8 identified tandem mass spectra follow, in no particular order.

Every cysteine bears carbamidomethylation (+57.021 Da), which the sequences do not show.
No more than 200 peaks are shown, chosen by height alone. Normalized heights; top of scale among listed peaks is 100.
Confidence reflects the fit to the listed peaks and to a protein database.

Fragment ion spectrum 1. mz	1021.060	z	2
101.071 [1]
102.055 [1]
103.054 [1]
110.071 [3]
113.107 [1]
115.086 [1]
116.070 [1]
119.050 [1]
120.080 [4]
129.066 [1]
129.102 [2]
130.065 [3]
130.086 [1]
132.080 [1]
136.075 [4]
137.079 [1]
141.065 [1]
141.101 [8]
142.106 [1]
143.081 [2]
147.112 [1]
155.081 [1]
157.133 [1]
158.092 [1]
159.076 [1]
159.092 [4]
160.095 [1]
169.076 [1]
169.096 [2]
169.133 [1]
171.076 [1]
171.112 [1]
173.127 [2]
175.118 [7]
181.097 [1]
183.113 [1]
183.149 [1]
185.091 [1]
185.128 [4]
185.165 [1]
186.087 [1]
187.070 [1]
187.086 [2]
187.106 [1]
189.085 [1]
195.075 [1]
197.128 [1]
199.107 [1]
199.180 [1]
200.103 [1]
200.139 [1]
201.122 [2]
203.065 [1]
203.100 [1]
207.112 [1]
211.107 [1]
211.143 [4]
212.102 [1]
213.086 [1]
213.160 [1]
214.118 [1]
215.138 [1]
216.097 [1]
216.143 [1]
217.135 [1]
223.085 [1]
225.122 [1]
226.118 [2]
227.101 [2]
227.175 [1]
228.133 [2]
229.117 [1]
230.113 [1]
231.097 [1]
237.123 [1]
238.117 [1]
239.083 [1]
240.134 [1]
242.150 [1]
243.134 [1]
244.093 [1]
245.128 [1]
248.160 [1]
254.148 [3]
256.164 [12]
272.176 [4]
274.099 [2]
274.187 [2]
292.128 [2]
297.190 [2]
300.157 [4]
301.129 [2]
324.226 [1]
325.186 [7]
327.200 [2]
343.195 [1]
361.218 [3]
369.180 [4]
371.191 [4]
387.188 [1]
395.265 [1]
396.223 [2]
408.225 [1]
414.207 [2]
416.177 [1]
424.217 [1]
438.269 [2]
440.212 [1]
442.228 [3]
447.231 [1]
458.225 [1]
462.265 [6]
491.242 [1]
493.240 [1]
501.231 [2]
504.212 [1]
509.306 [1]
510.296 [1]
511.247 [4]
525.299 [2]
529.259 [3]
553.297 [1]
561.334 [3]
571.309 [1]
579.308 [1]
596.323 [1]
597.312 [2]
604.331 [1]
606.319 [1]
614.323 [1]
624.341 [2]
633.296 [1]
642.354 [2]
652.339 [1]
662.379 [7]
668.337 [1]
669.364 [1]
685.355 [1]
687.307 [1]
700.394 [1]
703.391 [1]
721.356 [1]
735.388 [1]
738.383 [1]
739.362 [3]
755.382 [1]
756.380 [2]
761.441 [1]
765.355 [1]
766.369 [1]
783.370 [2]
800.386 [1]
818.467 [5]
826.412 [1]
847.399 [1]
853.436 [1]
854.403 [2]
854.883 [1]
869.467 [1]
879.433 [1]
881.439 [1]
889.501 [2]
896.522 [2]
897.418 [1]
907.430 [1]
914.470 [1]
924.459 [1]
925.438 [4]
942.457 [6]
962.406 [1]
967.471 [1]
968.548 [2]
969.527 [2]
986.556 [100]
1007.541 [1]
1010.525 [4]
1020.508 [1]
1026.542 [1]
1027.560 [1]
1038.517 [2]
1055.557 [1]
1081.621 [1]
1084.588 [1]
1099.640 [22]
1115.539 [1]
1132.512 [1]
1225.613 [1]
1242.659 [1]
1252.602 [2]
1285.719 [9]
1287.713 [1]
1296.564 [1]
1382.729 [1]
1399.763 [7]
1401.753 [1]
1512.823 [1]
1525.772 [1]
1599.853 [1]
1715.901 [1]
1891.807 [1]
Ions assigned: y1 +R (175.118), y2 +V (274.187), y3 +S (361.218), y4 +T (462.265), y5 +V (561.334), y6 +T (662.379), y7 +V (761.441), y8 +G (818.467), y9 +A (889.501), y10 +P (986.556), y11 +L (1099.640), y12 +W (1285.719), y13 +N (1399.763), y13++ (700.394), y14 +L (1512.823), b2 +AA (143.081), b3 +L (256.164), b4 +A (327.200), b5 +D (442.228), b6 +S (529.259), b8 +LN (756.380), b9 +W (942.457), b10 +L (1055.557), y1-NH3 (158.092), y10-H2O (968.548), y10-NH3 (969.527), y11-H2O (1081.621), y13-NH3 (1382.729), b5-H2O (424.217), b6-H2O (511.247), b7-H2O (624.341), b8-H2O (738.383), b8-NH3 (739.362), b9-H2O (924.459), b9-NH3 (925.438), b10-NH3 (1038.517), a2 (115.086), a9 (914.470), int AG-CO (101.071), int AG (129.066), int PA-CO (141.101), int AL-CO (157.133), int AD-CO (159.076), int PA (169.096), int TS-H2O (171.076), int SL-CO (173.127), int SL-H2O (183.113), int LP-CO (183.149), int AL (185.128), int AD (187.070), int SV (187.106), int TS (189.085), int LN-CO (200.139), int SL (201.122), int DS (203.065), int LP (211.143), int PAG (226.118), int LN (228.133), int ADS (274.099), int NW (301.129), int PAGV (325.186), int ALAD (371.191), int LADS (387.188), int PAGVTV (525.299), imm W (159.092), int PA-CO 13C (142.106), imm W 13C (160.095)
Candidate sequences:
1) AALADSLNWLPAGVTVTSVR, 0.99

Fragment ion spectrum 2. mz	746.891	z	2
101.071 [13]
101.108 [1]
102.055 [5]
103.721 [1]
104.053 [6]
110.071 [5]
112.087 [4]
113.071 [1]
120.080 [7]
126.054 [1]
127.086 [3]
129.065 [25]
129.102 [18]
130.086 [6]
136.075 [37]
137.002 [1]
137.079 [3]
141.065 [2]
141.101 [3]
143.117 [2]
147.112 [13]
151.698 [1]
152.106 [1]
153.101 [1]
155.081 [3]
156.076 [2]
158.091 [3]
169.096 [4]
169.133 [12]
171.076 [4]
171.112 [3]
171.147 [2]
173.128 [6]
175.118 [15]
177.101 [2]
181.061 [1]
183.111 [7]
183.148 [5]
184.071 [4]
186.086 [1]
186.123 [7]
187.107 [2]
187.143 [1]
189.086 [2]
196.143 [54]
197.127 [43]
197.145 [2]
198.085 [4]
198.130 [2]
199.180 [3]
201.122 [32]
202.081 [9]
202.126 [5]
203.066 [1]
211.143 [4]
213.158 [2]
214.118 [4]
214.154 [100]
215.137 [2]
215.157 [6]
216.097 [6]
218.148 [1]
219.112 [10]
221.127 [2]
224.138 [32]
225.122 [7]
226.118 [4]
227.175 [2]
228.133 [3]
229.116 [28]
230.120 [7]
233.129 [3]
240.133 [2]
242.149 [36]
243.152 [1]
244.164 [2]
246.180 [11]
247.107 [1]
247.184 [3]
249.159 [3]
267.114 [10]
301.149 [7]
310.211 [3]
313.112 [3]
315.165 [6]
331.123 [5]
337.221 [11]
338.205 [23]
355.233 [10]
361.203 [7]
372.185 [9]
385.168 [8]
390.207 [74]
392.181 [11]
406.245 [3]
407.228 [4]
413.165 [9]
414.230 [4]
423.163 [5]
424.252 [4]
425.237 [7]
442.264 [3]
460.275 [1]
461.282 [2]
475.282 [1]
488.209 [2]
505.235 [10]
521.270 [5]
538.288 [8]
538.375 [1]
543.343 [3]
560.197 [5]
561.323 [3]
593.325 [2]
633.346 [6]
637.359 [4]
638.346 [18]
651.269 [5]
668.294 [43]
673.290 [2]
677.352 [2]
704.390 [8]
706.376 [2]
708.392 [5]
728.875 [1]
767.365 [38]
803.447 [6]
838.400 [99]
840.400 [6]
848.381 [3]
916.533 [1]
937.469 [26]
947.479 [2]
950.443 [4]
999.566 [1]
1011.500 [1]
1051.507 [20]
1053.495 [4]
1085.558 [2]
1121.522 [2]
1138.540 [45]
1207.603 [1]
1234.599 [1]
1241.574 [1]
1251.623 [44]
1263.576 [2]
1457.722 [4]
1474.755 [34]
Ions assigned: y1 +R (175.118), y4 +SGA (390.207), y5 +D (505.235), y6 +Y (668.294), y7 +V (767.365), y8 +A (838.400), y9 +V (937.469), y10 +N (1051.507), y11 +S (1138.540), y12 +L (1251.623), b2 +QI (242.149), b3 +L (355.233), b4 +S (442.264), y1-NH3 (158.091), y5-NH3 (488.209), y6-NH3 (651.269), y11-NH3 (1121.522), y12-NH3 (1234.599), b2-H2O (224.138), b2-NH3 (225.122), b3-H2O (337.221), b3-NH3 (338.205), b4-H2O (424.252), b4-NH3 (425.237), b6-H2O (637.359), b6-NH3 (638.346), b10-H2O (1085.558), a1 (101.071), a2 (214.154), int GA (129.065), int VA-CO (143.117), int VA (171.112), int LS-CO (173.128), int LS-H2O (183.111), int SN-H2O (184.071), int NV-CO (186.123), int SGA-H2O (198.085), int IL-CO (199.180), int LS (201.122), int SN (202.081), int DS (203.066), int NV (214.118), int SGA (216.097), int IL (227.175), int SNV (301.149), int LSN (315.165), int DSGA (331.123), int SNVA (372.185), int LSNV (414.230), imm R-NH3 (112.087), imm Y (136.075), imm Y 13C (137.079), int LS 13C (202.126), a2 13C (215.157), b2 13C (243.152)
Candidate sequences:
1) QILSNVAVYDSGAR, 0.99

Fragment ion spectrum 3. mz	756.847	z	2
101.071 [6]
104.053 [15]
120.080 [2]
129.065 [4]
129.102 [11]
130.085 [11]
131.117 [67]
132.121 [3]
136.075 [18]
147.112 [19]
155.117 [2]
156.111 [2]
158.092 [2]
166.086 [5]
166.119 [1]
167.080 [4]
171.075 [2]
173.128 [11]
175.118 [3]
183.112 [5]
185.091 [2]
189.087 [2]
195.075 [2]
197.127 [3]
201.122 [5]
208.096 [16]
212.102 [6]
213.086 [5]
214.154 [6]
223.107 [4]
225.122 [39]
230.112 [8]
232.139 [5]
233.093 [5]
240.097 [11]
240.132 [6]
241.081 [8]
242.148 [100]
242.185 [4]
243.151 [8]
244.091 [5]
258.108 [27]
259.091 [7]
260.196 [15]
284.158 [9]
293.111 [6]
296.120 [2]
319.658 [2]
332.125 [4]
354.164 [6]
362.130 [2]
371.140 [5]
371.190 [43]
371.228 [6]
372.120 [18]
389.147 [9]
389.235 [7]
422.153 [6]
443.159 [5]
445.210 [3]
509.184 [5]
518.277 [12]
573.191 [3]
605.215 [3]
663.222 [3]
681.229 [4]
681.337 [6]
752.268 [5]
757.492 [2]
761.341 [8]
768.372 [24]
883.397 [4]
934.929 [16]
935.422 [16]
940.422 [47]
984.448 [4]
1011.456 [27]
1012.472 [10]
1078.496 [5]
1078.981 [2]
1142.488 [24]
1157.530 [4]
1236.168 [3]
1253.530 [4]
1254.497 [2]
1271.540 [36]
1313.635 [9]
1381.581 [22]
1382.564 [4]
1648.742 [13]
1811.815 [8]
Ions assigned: y1 +K (147.112), y2 +I (260.196), y3 +E (389.235), y4 +E (518.277), y5 +Y (681.337), y6 +S (768.372), y7 +D (883.397), y8 +G (940.422), y9 +A (1011.456), y10 +M (1142.488), y11 +E (1271.540), b2 +IQ (242.148), b3 +E (371.190), y1-H2O (129.102), y1-NH3 (130.085), y2-H2O (242.185), y3-H2O (371.228), y11-H2O (1253.530), y11-NH3 (1254.497), y12-H2O (1381.581), y12-NH3 (1382.564), b2-NH3 (225.122), b3-NH3 (354.164), a2 (214.154), int AG (129.065), int QE-CO (230.112), int QE-H2O (240.097), int EE-H2O (241.081), int AGD (244.091), int QE (258.108), int EE (259.091), int YE (293.111), int EMA (332.125), int QEM (389.147), int YEE (422.153), int SYEE (509.184), imm Q (101.071), imm M (104.053), imm Y (136.075), b2 13C (243.151)
Candidate sequences:
1) IQEMAGDSYEEIK, 0.99

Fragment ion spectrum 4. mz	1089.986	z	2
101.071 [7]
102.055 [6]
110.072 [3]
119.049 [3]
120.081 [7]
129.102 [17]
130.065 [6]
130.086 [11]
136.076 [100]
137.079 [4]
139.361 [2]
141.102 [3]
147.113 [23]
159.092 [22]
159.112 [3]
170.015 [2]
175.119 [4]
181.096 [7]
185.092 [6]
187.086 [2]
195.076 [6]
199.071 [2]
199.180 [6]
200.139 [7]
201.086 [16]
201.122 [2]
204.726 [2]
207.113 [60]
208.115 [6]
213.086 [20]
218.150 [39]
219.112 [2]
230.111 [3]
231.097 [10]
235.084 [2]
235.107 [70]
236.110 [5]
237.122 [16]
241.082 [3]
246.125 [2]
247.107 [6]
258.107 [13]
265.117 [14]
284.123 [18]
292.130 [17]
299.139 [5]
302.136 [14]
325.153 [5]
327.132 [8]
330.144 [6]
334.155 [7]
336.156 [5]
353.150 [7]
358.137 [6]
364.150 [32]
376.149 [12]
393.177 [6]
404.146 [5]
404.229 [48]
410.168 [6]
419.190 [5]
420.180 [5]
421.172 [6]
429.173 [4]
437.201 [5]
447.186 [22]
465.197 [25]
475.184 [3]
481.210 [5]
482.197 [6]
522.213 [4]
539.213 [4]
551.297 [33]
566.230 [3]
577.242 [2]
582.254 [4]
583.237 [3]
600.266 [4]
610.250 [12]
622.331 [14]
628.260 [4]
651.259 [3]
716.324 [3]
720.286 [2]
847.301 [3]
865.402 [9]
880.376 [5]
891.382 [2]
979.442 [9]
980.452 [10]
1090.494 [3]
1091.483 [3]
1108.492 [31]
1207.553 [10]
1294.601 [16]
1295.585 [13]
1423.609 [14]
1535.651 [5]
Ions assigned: y1 +K (147.113), y2 +A (218.150), y3 +W (404.229), y4 +F (551.297), y5 +A (622.331), y11 (1294.601), b2 +YA (235.107), b3 +E (364.150), b4 +T (465.197), b5 +Y (628.260), y1-H2O (129.102), y1-NH3 (130.086), y2-H2O (200.139), y2-NH3 (201.122), b4-H2O (447.186), b5-H2O (610.250), a2 (207.113), a3 (336.156), a4 (437.201), a5 (600.266), int AE (201.086), int ET-H2O (213.086), int AF (219.112), int QE-CO (230.111), int ET (231.097), int TY-CO (237.122), int TY-H2O (247.107), int QE (258.107), int TY (265.117), int AET-H2O (284.123), int YQ (292.130), int AET (302.136), int FW (334.155), int ENN (358.137), int TYQ (393.177), int YQE (421.172), int NNEA (429.173), imm Q (101.071), imm E (102.055), imm F (120.081), imm Y (136.076), imm W (159.092), imm Y 13C (137.079), a2 13C (208.115), b2 13C (236.110)
Candidate sequences:
1) YAETYQESVENNEAFWAK, 0.99

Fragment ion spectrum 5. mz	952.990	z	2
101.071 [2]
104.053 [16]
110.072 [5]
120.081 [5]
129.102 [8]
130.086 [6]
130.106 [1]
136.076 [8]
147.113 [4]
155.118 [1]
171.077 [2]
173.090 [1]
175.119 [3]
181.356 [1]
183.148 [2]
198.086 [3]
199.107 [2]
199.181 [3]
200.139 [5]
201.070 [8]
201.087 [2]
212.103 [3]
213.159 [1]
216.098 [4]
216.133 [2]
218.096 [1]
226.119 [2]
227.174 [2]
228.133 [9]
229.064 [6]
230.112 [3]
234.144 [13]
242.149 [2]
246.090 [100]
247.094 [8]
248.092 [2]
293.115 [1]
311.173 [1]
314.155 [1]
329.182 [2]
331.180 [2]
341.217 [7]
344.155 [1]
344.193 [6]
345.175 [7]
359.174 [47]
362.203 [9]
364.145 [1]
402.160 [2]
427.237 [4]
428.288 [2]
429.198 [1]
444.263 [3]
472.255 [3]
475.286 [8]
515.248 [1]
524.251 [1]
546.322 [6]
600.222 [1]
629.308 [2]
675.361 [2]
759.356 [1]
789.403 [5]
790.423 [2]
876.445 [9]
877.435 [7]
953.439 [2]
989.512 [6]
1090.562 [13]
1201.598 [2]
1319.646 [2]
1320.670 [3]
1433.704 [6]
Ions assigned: y1 +K (147.113), y2 +S (234.144), y3 +Q (362.203), y4 +L (475.286), y5 +A (546.322), y6 +E (675.361), y7 +N (789.403), y8 +S (876.445), y9 +L (989.512), y10 +T (1090.562), y13 +NTQ (1433.704), b2 +MN (246.090), b3 +I (359.174), b4 +L (472.255), y1-H2O (129.102), y1-NH3 (130.086), y2-H2O (216.133), y3-H2O (344.193), y3-NH3 (345.175), y11-NH3 (1201.598), b2-NH3 (229.064), a2 (218.096), a3 (331.180), a4 (444.263), int EA-CO (173.090), int NT-H2O (198.086), int IL-CO (199.181), int NI-CO (200.139), int EA (201.087), int TQ-H2O (212.103), int NT (216.098), int IL (227.174), int NI (228.133), int TQ (230.112), int LQ (242.149), int LNT (329.182), int NIL (341.217), int NTQ (344.155), int SNEA (402.160), imm Q (101.071), imm M (104.053), y1-H2O 13C (130.106), b2 13C (247.094)
Candidate sequences:
1) MNILNTQTLSNEALQSK, 0.99

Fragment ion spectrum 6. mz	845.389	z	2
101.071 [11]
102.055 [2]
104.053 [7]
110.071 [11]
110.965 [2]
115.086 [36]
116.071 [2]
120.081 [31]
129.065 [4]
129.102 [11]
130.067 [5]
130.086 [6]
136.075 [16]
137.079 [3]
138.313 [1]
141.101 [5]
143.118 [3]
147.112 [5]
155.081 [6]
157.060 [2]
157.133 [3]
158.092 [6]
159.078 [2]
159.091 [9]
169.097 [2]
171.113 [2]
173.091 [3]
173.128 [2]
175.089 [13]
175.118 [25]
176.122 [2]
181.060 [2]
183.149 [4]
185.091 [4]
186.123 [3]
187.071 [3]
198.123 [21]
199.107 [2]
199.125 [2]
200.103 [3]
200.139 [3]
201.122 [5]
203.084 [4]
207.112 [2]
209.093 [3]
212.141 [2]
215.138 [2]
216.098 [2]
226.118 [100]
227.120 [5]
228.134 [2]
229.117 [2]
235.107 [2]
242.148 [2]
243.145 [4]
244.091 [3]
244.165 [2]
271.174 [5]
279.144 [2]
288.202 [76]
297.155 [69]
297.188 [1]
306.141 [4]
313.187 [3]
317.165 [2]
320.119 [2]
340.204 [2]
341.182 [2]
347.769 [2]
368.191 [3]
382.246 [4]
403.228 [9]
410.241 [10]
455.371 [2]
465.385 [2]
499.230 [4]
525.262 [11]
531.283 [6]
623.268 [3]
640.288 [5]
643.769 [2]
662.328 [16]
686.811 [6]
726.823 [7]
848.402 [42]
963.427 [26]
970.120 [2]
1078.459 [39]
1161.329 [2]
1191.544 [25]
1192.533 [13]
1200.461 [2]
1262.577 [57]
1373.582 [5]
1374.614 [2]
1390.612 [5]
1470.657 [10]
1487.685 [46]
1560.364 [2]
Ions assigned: y1 +R (175.118), y2 +L (288.202), y3 +D (403.228), y4 +Q (531.283), y5 +M (662.328), y6 +W (848.402), y7 +D (963.427), y8 +D (1078.459), y9 +L (1191.544), y10 +A (1262.577), y12 +PQ (1487.685), b2 +MA (203.084), b5 +PQA (499.230), y1-NH3 (158.092), y2-NH3 (271.174), y11-H2O++ (686.811), y12-NH3 (1470.657), a2 (175.089), int AP-CO (141.101), int AP (169.097), int PQ-CO (198.123), int QA (200.103), int LD-CO (201.122), int QD-CO (216.098), int PQ (226.118), int LD (229.117), int QD (244.091), int APQ (297.155), int QAL (313.187), int APQA (368.191), int PQALD (525.262), int PQALDD (640.288), imm Q (101.071), imm M (104.053), imm W (159.091), y1 13C (176.122), int PQ-CO 13C (199.125), int PQ 13C (227.120)
Candidate sequences:
1) MAPQALDDWMQDLR, 0.99

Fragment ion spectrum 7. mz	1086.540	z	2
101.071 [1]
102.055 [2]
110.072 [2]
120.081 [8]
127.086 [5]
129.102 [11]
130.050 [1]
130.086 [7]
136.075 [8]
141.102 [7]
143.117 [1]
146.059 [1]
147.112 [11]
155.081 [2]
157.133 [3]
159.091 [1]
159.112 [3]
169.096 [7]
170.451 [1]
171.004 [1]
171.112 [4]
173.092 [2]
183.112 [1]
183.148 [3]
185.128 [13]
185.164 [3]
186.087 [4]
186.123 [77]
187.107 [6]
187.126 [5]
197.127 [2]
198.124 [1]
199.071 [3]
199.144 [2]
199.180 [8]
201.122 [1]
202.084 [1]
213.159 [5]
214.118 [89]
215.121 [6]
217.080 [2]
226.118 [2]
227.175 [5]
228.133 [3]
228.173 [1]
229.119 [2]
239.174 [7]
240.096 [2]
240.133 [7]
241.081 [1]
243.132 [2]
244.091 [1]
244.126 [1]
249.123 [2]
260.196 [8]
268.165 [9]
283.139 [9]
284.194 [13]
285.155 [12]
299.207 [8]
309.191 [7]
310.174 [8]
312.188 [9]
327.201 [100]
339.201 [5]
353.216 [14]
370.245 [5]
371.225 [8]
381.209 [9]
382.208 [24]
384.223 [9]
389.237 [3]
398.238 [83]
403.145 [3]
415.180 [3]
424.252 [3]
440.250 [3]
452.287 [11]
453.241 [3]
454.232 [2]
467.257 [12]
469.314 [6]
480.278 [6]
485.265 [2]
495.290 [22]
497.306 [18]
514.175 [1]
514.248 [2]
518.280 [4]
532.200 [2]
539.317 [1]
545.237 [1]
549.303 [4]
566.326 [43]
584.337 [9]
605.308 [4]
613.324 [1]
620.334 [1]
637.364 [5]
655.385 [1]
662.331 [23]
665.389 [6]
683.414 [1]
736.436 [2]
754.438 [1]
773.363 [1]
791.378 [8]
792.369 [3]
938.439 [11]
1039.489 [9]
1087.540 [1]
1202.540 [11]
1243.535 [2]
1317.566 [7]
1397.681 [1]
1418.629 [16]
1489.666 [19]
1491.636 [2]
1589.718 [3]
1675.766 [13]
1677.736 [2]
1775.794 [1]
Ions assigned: y1 +K (147.112), y2 +I (260.196), y3 +E (389.237), y4 +E (518.280), y5 +S (605.308), y6 +G (662.331), y7 +E (791.378), y8 +F (938.439), y9 +T (1039.489), y10 +Y (1202.540), y11 +D (1317.566), y12 +T (1418.629), y13 +A (1489.666), y15 +SV (1675.766), b2 +NV (214.118), b3 +L (327.201), b4 +A (398.238), b5 +V (497.306), b6 +S (584.337), b7 +V (683.414), b8 +A (754.438), y1-H2O (129.102), y1-NH3 (130.086), y3-H2O (371.225), y7-H2O (773.363), b3-H2O (309.191), b3-NH3 (310.174), b4-NH3 (381.209), b5-NH3 (480.278), b6-H2O (566.326), b7-H2O (665.389), b8-H2O (736.436), a2 (186.123), a3 (299.207), a4 (370.245), a5 (469.314), int AV-CO (143.117), int AT-H2O (155.081), int LA-CO (157.133), int VS-CO (159.112), int VS-H2O (169.096), int AV (171.112), int AT (173.092), int LA (185.128), int VL-CO (185.164), int VS (187.107), int TD-H2O (199.071), int VL (213.159), int TD (217.080), int EI (243.132), int TF (249.123), int VLA (284.194), int EGSE (403.145), imm E (102.055), imm F (120.081), imm Y (136.075), a2 13C (187.126), b2 13C (215.121)
Candidate sequences:
1) NVLAVSVATDYTFEGSEEIK, 0.99

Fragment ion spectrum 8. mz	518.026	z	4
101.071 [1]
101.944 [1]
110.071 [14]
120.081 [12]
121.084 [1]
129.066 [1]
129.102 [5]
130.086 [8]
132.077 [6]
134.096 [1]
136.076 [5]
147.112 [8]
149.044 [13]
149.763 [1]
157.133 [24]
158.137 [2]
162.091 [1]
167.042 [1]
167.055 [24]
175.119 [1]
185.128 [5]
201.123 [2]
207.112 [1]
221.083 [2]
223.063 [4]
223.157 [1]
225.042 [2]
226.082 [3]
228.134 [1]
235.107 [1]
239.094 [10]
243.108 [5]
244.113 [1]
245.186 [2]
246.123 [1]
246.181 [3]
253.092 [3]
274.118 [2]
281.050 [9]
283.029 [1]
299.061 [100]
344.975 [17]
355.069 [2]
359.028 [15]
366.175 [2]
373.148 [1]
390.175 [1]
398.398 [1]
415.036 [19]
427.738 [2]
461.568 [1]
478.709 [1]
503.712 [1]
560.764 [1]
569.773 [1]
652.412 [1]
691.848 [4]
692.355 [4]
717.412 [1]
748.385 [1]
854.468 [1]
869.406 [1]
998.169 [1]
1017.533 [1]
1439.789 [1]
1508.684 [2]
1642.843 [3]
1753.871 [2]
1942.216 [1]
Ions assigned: y1 +K (147.112), y2 +V (246.181), y6 (717.412), y7 +H (854.468), y7++ (427.738), y8 +Y (1017.533), y11++ +HDI (691.848), y11+++ (461.568), y13 +FI (1642.843), b2 +AL (185.128), y1-H2O (129.102), y1-NH3 (130.086), y14-NH3 (1753.871), a2 (157.133), int IHD (366.175), int NQF (390.175), imm Q (101.071), imm H (110.071), imm F (120.081), imm Y (136.076), imm F 13C (121.084), a2 13C (158.137), y11++ 13C (692.355)
Candidate sequences:
1) ALNQFIHDIYHEQTIVK, 0.99

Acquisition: Digestion was done with trypsin. Acquired on Q Exactive. Fragment m/z values are singly charged equivalents where a charge could be assigned, and as recorded otherwise.